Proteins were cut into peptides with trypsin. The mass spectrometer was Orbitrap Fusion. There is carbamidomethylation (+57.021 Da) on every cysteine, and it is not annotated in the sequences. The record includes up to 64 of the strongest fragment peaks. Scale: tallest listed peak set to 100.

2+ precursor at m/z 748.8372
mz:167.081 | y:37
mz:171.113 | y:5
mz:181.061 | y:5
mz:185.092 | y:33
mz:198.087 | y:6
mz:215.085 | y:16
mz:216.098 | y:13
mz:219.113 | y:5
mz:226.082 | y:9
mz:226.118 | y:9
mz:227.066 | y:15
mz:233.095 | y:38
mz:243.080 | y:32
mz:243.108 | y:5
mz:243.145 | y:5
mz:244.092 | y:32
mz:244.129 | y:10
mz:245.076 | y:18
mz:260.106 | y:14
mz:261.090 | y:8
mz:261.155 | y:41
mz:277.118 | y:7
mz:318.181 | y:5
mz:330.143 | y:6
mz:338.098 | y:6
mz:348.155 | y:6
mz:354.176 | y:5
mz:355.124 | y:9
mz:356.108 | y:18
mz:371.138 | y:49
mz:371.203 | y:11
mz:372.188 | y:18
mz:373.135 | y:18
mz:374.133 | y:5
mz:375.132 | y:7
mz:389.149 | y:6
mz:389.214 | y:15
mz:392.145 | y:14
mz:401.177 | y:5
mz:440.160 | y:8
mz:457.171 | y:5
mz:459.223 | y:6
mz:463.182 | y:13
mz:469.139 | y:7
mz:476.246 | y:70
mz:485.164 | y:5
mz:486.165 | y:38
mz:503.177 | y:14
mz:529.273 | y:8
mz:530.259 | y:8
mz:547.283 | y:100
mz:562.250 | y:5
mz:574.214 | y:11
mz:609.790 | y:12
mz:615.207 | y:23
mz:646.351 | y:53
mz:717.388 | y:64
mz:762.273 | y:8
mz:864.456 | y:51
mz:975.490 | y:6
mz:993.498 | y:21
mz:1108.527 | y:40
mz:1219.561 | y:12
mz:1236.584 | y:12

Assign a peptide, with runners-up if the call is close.
EMQDEFAVASQNK
ID confidence: firm

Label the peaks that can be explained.
171.113 → internal-AV
198.087 → internal-SQ-H2O
216.098 → internal-SQ
219.113 → internal-FA
227.066 → internal-DE-H2O
233.095 → a2
243.080 → b2-H2O
243.108 → internal-QN
243.145 → y2-H2O
244.092 → internal-QD
244.129 → y2-NH3
245.076 → internal-DE
260.106 → internal-MQ
261.090 → b2
261.155 → y2
277.118 → internal-EF
318.181 → internal-FAV
330.143 → internal-SQN
348.155 → internal-EFA
355.124 → internal-QDE-H2O
371.138 → b3-H2O
371.203 → y3-H2O
372.188 → y3-NH3
373.135 → internal-QDE
374.133 → internal-DEF-H2O
375.132 → internal-MQD
389.149 → b3
389.214 → y3
392.145 → internal-DEF
401.177 → internal-ASQN
459.223 → y4-NH3
463.182 → internal-DEFA
476.246 → y4
486.165 → b4-H2O
529.273 → y5-H2O
530.259 → y5-NH3
547.283 → y5
609.790 → y11-H2O 2+
615.207 → b5-H2O
646.351 → y6
717.388 → y7
762.273 → b6-H2O
864.456 → y8
975.490 → y9-H2O
993.498 → y9
1108.527 → y10
1219.561 → y11-NH3
1236.584 → y11

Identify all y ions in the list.
y2, y3, y4, y5, y6, y7, y8, y9, y10 and y11.